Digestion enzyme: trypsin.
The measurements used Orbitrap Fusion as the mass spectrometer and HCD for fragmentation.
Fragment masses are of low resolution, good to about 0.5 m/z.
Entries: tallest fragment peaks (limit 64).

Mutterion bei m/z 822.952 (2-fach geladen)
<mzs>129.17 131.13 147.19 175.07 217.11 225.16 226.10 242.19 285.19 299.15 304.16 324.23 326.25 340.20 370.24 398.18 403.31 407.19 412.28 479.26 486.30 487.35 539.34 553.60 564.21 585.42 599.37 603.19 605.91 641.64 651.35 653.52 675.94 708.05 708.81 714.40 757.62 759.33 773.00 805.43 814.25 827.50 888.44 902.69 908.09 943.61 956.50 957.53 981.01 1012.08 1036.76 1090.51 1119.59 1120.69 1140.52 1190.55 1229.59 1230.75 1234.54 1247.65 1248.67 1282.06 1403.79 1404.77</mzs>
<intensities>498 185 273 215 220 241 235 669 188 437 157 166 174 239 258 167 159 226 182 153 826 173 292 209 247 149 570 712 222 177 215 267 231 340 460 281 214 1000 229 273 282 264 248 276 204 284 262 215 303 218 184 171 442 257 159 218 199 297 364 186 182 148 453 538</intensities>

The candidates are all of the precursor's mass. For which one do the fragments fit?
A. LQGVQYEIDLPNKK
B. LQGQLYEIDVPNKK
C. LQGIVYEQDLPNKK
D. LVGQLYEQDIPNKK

Option A: LQGVQYEIDLPNKK. How many b and y ions match? 13 for A, 8 for B, 8 for C and 6 for D.

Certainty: 99%
Labelled peaks:
mz,ion
129.17,y_1-H2O
147.19,y_1
225.16,b_2-NH3
242.19,b_2
299.15,b_3
370.24,a_4
398.18,b_4
486.30,y_4
487.35,y_4 M+1
599.37,y_5
714.40,y_6
827.50,y_7
956.50,y_8
1119.59,y_9
1120.69,y_9 M+1
1247.65,y_10
1248.67,y_10 M+1
1403.79,y_12